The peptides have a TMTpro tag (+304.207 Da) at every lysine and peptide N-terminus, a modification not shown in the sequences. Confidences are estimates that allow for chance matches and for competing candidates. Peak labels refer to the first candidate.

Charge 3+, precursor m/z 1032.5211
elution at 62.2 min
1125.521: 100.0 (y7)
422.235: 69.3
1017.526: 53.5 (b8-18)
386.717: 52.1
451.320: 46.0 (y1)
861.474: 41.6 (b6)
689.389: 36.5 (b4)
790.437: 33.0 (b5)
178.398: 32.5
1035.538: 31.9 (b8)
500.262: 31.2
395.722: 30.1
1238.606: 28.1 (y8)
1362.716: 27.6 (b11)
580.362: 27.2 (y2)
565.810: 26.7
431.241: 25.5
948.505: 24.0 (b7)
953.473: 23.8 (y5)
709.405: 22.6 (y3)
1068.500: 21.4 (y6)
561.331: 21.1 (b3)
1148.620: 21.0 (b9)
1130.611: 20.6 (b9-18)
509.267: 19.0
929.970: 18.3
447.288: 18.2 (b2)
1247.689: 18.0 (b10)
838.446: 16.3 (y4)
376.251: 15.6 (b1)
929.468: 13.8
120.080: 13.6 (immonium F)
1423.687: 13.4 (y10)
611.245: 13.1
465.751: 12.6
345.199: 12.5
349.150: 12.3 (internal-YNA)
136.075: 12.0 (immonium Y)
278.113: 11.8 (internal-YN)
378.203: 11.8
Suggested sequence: AANQTASSIVDFYNAIGDDEEEK (confidence 90%)
PTMs: only the fixed ones; Error: +6.0 ppm; Explained intensity: 66%; Bonds covered: 20 of 22; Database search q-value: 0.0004; Measured neutral mass: 3094.541 Da

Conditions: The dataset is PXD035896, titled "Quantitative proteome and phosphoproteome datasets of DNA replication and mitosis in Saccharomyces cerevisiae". organism=Saccharomyces cerevisiae. The sample: strain: W303; material: cells; genotype: wild type; medium: YEPD (yeast extract, peptone, glucose); method: TMT isobaric labelling. Proteins were proteolysed with trypsin. The data were collected using HCD fragmentation.